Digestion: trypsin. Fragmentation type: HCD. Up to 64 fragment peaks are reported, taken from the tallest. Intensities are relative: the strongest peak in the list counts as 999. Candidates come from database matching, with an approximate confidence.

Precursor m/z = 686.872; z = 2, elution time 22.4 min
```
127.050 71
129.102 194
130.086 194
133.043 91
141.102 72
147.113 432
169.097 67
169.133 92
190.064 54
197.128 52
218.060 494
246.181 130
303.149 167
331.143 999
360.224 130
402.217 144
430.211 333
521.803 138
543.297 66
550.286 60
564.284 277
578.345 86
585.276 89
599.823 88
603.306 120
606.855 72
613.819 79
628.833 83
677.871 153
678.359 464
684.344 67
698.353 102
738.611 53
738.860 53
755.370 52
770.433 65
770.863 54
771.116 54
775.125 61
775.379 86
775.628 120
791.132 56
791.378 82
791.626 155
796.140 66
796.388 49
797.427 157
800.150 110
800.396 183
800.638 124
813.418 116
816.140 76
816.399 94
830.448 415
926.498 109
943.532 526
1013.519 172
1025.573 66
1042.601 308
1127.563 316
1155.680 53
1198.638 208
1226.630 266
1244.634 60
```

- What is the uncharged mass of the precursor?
  The m/z less the proton mass (1.00728), all multiplied by 2, is 1371.729 Da.

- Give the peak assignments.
  147.11 → y1 +K
246.18 → y2 +V
360.22 → y3 +N
603.31 → y6 +GGE
830.45 → y8 +GR[Methyl]
943.53 → y9 +I
1042.60 → y10 +V
521.80 → y10^2
1155.68 → y11 +L
578.35 → y11^2
606.86 → y12^2 +G
218.06 → b2 +C[Carbamidomethyl]G
331.14 → b3 +L
430.21 → b4 +V
543.30 → b5 +I
770.43 → b7 +GR[Methyl]
1013.52 → b10 +GGE
1127.56 → b11 +N
564.28 → b11^2
1226.63 → b12 +V
613.82 → b12^2
129.10 → y1-H2O
130.09 → y1-NH3
813.42 → y8-NH3
926.50 → y9-NH3
1025.57 → y10-NH3
133.04 → a1
190.06 → a2
303.15 → a3
402.22 → a4
1198.64 → a12
677.87 → prec-H2O^2
678.36 → prec-NH3^2

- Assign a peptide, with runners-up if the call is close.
  1. C[Carbamidomethyl]GLVIGR[Methyl]GGENVK 99%

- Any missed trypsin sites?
  Missed cleavages: none.

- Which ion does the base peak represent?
  m/z 331.143 represents b3, namely the first 3 residues (CGL), charge 1+.

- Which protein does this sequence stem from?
  Far upstream element-binding protein 2 (KHSRP, Q92945), residues 436 to 448.